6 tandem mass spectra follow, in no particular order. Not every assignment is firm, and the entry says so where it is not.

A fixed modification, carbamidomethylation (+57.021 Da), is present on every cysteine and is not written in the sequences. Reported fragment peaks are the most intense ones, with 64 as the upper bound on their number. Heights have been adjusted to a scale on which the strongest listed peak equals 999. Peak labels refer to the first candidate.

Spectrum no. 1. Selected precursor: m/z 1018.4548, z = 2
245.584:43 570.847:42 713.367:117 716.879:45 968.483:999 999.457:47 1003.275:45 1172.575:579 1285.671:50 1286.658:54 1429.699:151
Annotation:
- y7, 713.37
- y10 +PGT, 968.48
- y12 +GF, 1172.58
- y13 +I, 1285.67
- y15 +GS, 1429.70
Best candidate: GDTGEM[Oxidation]GSIGFPGTPGETGPR
Estimated confidence: 90%
Mods: oxidation on M6
Share of listed intensity explained: 87%
Species: Trichoplusia ni
Neutral mass: 2034.895 Da

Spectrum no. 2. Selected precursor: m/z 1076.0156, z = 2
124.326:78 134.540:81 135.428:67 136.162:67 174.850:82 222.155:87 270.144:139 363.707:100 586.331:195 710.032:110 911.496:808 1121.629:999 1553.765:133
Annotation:
- y6, 586.33
- y9 +PLD, 911.50
- y11 +PL, 1121.63
- y15, 1553.77
- b3-H2O, 270.14
Best candidate: VTSFYDSDDPLPLDAAPTAR
Estimated confidence: 60%
Neutral mass: 2150.017 Da

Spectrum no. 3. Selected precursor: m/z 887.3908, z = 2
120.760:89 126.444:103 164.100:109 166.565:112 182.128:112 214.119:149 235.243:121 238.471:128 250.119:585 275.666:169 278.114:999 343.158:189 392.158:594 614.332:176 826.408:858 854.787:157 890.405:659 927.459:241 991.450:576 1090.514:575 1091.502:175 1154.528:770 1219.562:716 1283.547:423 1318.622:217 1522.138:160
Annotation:
- y7, 890.41
- y8 +T, 991.45
- y9 +Y, 1154.53
- y10 +E, 1283.55
- b2 +NY, 278.11
- b3 +N, 392.16
- y7-CH4SO, 826.41
- y8-CH4SO, 927.46
- y9-CH4SO, 1090.51
- y10-CH4SO, 1219.56
- y11-CH4SO, 1318.62
- a2, 250.12
- int. NV, 214.12
Best candidate: NYNVEYTPDEQVM[Oxidation]R
Estimated confidence: 90%
Mods: oxidation on M13
Share of listed intensity explained: 80%
Species: Trichoplusia ni
Neutral mass: 1772.767 Da

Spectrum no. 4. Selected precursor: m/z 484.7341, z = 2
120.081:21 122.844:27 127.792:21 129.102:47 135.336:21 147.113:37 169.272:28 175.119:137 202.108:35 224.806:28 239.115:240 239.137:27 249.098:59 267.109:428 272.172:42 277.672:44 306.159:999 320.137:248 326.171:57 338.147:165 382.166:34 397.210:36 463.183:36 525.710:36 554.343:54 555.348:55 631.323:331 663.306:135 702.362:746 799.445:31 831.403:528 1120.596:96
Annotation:
- y1 +R, 175.12
- y2 +M, 306.16
- y5 +PID, 631.32
- y6 +A, 702.36
- y7 +E, 831.40
- b2 +HE, 267.11
- b3 +A, 338.15
- b6 +PID, 663.31
- b2-H2O, 249.10
- b3-H2O, 320.14
- a2, 239.12
- int. PID, 326.17
- int. APID, 397.21
Best candidate: HEAPIDMR
Estimated confidence: 99%
Mods: none
Share of listed intensity explained: 85%
Neutral mass: 967.454 Da

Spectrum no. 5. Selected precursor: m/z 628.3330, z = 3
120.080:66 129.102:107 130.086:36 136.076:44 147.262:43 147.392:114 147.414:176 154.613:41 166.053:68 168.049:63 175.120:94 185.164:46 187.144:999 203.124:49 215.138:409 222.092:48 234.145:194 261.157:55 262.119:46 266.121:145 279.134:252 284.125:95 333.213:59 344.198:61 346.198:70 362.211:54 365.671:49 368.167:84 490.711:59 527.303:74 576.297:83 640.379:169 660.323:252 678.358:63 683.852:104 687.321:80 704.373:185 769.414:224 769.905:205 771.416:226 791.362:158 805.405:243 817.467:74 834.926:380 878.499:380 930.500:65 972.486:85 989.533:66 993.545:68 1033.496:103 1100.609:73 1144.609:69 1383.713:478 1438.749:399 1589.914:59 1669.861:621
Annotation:
- y2 +SK, 234.15
- y3 +V, 333.21
- y8, 878.50
- y13, 1438.75
- y14^2 +V, 769.41
- y15^2 +M, 834.93
- b2 +TL, 215.14
- y1-H2O, 129.10
- y1-NH3, 130.09
- y9-NH3, 989.53
- b12-NH3^2, 660.32
- a2, 187.14
- int. LMV, 344.20
- immonium Y, 136.08
Best candidate: TLMVGTHHQPYALTVSK
Estimated confidence: 90%
Mods: none
Share of listed intensity explained: 42%
Neutral mass: 1881.977 Da

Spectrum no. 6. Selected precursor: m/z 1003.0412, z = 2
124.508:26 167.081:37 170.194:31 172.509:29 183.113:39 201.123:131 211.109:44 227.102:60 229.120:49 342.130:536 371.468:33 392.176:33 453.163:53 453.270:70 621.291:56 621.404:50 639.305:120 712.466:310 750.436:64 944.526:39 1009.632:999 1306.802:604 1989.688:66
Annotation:
- y6, 712.47
- y9 +PSL, 1009.63
- y12 +PSL, 1306.80
- b2 +EV, 229.12
- b2-H2O, 211.11
- a2, 201.12
- int. EP, 227.10
- int. PED, 342.13
- int. PLLE, 453.27
Best candidate: EVEPEDPSLPSLPLLEIK
Estimated confidence: 60%
Neutral mass: 2004.068 Da

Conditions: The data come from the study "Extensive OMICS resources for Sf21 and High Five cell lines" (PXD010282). Species listed for the study: Spodoptera frugiperda and Trichoplusia ni. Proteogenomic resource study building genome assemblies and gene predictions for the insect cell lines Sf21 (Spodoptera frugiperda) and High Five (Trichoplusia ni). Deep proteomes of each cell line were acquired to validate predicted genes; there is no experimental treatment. enzyme=trypsin. Processing: isotope clusters collapsed and converted to charge 1; other peaks left as measured.